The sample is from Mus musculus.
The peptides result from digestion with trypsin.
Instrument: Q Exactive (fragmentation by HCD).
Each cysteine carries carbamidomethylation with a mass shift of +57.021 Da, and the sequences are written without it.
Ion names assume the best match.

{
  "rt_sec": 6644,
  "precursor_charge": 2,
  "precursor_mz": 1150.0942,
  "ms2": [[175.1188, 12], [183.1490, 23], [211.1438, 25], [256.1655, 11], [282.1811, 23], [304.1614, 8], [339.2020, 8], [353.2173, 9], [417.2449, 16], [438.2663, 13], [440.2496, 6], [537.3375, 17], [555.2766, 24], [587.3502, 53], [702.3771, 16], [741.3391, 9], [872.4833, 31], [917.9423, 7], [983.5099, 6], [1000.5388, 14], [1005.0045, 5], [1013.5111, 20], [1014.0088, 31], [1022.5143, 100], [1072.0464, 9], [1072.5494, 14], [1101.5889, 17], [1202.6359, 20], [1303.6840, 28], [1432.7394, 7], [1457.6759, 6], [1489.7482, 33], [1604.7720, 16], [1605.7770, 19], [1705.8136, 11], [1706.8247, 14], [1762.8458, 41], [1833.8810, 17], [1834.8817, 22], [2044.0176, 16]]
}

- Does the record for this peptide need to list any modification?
  No, there is none to report.

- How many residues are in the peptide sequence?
  23 amino acid residues.

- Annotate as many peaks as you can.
  1022.5143: y20 2+
587.3502: y5
1762.8458: y17
1489.7482: y14
872.4833: y8
1014.0088: y20-H2O 2+ iso1
1303.6840: y12
211.1438: int(PL)
555.2766: int(PLAGTD)
282.1811: int(PLA)
183.1490: int(PL-CO)
1834.8817: y18 iso1
1202.6359: y11
1013.5111: y20-H2O 2+
1605.7770: y15 iso1
1101.5889: y10
1833.8810: y18
537.3375: b6
417.2449: y3
2044.0176: y20
702.3771: y6
1604.7720: y15
1706.8247: y16 iso1
1072.5494: y21 2+ iso1
1000.5388: y9
175.1188: y1
256.1655: b3
1705.8136: y16
1072.0464: y21 2+
353.2173: b4
304.1614: y2
339.2020: int(PLAG)
1432.7394: y13
983.5099: y9-NH3
440.2496: int(PLAGT)

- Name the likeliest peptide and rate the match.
  GVVPLAGTDGETTTQGLDGLLER
Match confidence: 99%
Close rivals: none found